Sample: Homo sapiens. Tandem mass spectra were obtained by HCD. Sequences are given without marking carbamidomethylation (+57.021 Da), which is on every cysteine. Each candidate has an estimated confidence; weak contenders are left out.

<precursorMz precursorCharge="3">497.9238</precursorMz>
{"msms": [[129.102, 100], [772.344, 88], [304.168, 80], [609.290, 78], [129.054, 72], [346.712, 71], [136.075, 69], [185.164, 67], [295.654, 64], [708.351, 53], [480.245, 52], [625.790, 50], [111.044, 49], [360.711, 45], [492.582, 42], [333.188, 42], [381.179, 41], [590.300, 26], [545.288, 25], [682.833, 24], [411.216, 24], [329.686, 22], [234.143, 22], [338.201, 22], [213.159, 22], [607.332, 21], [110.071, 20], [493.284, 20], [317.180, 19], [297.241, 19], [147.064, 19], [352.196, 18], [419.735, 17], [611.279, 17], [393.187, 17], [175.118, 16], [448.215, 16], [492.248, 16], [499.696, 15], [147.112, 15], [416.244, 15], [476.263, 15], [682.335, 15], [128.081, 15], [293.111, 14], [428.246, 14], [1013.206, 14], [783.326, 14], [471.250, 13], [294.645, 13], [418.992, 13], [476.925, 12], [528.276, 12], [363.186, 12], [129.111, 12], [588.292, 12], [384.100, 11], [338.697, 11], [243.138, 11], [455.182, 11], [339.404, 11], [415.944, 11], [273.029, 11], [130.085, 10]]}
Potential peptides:
1. KLNHNLYEVM[Oxidation]SK | 99%
PTMs: oxidation on M10
Formula: C65H106N18O20S
Precursor error: -3.7 ppm
Backbone bonds with an ion: 10 of 11
Protein: Bridging integrator 2 (BIN2, Q9UBW5)
Position in protein: 226-237
Species: Homo sapiens
Observed mass: 1490.750 Da
Order not fixed by the main ion series: N3-H4
Interpreted peaks: 147.112: y1; 234.143: y2; 381.179: y3; 480.245: y4; 609.290: y5; 772.344: y6; 625.790: y10 2+; 682.335: y11 2+; 493.284: b4; 607.332: b5; 304.168: b5 2+; 360.711: b6 2+; 129.102: y1-H2O; 130.085: y1-NH3; 317.180: y3-CH4SO; 545.288: y5-CH4SO; 708.351: y6-CH4SO; 476.263: b4-NH3; 590.300: b5-NH3; 295.654: b5-NH3 2+; 352.196: b6-NH3 2+; 492.248: p-NH3 3+; 293.111: int. YE; 110.071: imm(H); 136.075: imm(Y); 682.833: y11 2+ isotope